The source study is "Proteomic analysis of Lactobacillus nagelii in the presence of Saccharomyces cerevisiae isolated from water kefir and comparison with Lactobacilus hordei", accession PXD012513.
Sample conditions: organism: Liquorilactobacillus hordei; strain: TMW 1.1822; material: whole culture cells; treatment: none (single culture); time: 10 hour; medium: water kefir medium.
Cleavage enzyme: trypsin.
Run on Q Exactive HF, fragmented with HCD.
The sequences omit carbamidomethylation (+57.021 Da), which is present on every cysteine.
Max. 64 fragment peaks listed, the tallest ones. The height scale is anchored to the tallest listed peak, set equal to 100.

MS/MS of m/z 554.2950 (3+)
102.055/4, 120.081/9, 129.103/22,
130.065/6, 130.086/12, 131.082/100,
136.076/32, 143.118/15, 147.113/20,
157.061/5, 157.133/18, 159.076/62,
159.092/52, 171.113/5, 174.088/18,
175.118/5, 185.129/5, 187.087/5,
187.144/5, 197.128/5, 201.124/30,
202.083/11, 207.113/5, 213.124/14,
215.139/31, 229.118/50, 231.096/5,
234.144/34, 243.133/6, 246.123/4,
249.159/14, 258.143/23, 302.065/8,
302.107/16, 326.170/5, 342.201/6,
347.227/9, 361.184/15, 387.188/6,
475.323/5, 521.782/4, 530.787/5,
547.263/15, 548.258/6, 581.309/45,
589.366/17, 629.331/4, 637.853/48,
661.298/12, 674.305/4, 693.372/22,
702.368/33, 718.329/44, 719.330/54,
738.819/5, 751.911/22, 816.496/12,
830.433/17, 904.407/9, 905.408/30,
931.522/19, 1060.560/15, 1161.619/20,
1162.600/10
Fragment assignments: 147.113 y1 +K; 234.144 y2 +S; 347.227 y3 +L; 475.323 y4 +K; 589.366 y5 +N; 816.496 y7 +NL; 931.522 y8 +D; 1060.560 y9 +E; 530.787 y9²⁺; 1161.619 y10 +T; 581.309 y10²⁺; 637.853 y11²⁺ +L; 702.368 y12²⁺ +E; 751.911 y13²⁺ +V; 159.076 b2 +SA; 258.143 b3 +V; 387.188 b4 +E; 129.103 y1-H2O; 130.086 y1-NH3; 521.782 y9-H2O²⁺; 629.331 y11-NH3²⁺; 693.372 y12-H2O²⁺; 131.082 a2; 143.118 AV-CO internal; 171.113 AV internal; 187.144 LT-CO internal; 197.128 LT-H2O internal; 201.124 LS internal; 215.139 LT internal; 229.118 VE internal; 231.096 TE internal; 243.133 EL internal; 342.201 VEL internal; 102.055 E immonium
Leading candidate: SAVELTEDNLNKLSK
Estimated confidence: confident
Molecular formula: C70H121N19O27
Error: -2.9 ppm
Explained intensity: 61%
Bonds covered: 12 of 14
Protein match: Acetate kinase (ackA, A0A3S6QMF0)
Location: 99-113
Residues the ladder does not order: S1-A2, N9-L10